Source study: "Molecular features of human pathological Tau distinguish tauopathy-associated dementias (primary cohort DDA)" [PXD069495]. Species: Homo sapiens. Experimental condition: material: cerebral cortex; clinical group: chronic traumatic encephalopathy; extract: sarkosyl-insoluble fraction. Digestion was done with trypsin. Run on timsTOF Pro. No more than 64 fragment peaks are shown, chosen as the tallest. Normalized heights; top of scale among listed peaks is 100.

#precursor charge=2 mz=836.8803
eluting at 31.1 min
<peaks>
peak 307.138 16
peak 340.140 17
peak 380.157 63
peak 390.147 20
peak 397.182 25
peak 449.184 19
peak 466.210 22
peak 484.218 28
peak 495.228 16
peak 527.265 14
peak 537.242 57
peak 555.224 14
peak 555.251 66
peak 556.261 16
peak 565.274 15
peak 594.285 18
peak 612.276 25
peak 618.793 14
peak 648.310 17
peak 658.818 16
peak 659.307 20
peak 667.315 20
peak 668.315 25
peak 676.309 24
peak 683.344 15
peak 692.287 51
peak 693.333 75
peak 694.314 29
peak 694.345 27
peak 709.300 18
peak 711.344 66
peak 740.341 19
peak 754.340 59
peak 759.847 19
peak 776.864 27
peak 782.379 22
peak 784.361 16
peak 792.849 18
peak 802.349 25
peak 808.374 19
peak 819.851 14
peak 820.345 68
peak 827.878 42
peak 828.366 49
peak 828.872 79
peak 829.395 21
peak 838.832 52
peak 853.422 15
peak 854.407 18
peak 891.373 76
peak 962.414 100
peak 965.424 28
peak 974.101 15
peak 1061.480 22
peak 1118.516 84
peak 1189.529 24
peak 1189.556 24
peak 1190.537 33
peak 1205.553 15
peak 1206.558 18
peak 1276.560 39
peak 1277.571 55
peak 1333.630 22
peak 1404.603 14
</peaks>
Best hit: GPNGASAGVAAQHSQC[+71.0371]F, 99%
Modified residues: propionamide on C16 | Theoretical neutral mass: 1671.7424 Da | Mass error: +2.2 ppm | Intensity explained: 72% | Bond coverage: 14 of 16 | Source protein: Pyruvate dehydrogenase E1 component subunit beta, mitochondrial (PDHB, P11177) | Protein positions: 146-162 | Organism: Homo sapiens | Termini: one end was not made by the enzyme | Order not fixed by the main ion series: N3-A5
Labelled peaks: [(380.157, "b(5)-NH3"), (390.147, "SQC[+71.0371] internal"), (397.182, "b(5)"), (466.210, "b(6)-H2O"), (484.218, "b(6)"), (537.242, "b(7)-H2O"), (555.224, "y(4)"), (555.251, "b(7)"), (594.285, "b(14)-H2O++"), (612.276, "b(8)"), (667.315, "b(15)++"), (683.344, "a(9)"), (692.287, "y(5)"), (693.333, "b(9)-H2O"), (694.314, "b(9)-NH3"), (711.344, "b(9)"), (754.340, "b(16)++"), (759.847, "y(15)++"), (782.379, "b(10)"), (808.374, "y(16)++"), (820.345, "y(6)"), (827.878, "precursor-H2O++"), (828.366, "precursor-NH3++"), (828.872, "precursor-NH3++ 13C"), (853.422, "b(11)"), (891.373, "y(7)"), (962.414, "y(8)"), (1061.480, "y(9)"), (1118.516, "b(13)"), (1189.529, "y(11)"), (1190.537, "y(11) 13C"), (1205.553, "b(14)"), (1206.558, "b(14) 13C"), (1276.560, "y(12)"), (1277.571, "y(12) 13C"), (1333.630, "b(15)")]